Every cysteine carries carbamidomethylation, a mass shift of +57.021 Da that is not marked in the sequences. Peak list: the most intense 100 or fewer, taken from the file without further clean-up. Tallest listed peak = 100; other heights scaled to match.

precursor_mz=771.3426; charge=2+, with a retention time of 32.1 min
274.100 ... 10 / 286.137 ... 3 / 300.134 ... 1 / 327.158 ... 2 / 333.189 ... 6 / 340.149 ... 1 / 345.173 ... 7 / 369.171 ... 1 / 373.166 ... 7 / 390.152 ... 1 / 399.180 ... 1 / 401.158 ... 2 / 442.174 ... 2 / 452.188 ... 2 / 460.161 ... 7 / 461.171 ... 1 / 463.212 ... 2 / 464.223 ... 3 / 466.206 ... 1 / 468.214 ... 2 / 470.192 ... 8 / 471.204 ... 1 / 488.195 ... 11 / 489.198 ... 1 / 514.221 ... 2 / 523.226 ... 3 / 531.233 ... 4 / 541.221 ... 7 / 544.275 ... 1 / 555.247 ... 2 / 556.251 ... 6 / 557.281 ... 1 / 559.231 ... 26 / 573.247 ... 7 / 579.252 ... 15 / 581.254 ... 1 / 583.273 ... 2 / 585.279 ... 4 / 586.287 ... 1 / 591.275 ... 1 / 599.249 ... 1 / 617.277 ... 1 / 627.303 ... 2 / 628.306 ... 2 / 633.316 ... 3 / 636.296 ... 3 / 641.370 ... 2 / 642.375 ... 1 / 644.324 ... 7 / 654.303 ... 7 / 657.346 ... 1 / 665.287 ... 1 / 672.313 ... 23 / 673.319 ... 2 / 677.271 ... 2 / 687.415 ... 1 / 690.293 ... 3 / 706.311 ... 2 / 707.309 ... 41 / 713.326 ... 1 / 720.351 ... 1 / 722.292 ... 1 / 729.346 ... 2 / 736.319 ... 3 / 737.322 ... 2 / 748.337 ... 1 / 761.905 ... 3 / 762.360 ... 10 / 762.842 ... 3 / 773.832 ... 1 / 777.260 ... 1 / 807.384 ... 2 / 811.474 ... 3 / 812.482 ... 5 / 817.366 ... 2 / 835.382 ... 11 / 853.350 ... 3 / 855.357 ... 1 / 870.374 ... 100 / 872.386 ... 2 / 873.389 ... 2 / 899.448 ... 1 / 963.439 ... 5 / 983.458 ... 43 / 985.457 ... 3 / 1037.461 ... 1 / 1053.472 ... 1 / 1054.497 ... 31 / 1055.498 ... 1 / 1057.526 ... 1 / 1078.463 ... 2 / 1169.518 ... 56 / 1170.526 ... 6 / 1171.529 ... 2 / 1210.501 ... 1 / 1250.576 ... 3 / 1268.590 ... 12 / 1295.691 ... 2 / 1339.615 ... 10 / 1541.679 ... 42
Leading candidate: SDAVDALYQDMSAR - 0.99
Chemical formula: C63H100N18O25S
Calculated monoisotopic mass: 1540.6828 Da
Precursor mass error: -7.9 ppm
Cleavages seen: 10 of 13
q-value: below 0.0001
Taxon: Periconia digitata
Order taken from the database: S1-D2, S12-R14
Interpreted peaks:
m/z 274.100: b3
m/z 286.137: internal-DAV
m/z 333.189: y3
m/z 345.173: a4
m/z 373.166: b4
m/z 464.223: y4
m/z 470.192: b5-H2O
m/z 488.195: b5
m/z 489.198: b5 M+1
m/z 541.221: b6-H2O
m/z 559.231: b6
m/z 579.252: y5
m/z 644.324: a7
m/z 654.303: b7-H2O
m/z 672.313: b7
m/z 673.319: b7 M+1
m/z 690.293: y6-NH3
m/z 707.309: y6
m/z 762.842: parent-NH3²⁺
m/z 807.384: a8
m/z 817.366: b8-H2O
m/z 835.382: b8
m/z 853.350: y7-NH3
m/z 870.374: y7
m/z 963.439: b9
m/z 983.458: y8
m/z 1037.461: y9-NH3
m/z 1054.497: y9
m/z 1055.498: y9 M+1
m/z 1078.463: b10
m/z 1169.518: y10
m/z 1170.526: y10 M+1
m/z 1171.529: y10 M+2
m/z 1250.576: y11-H2O
m/z 1268.590: y11
m/z 1339.615: y12
m/z 1541.679: parent

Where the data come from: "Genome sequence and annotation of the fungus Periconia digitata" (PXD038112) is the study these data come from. Species of origin: Periconia digitata. Sample conditions: strain: Y3 (CNCM I-4278); material: mycelium. Protease for the digest: trypsin. For these measurements the instrument was timsTOF Pro.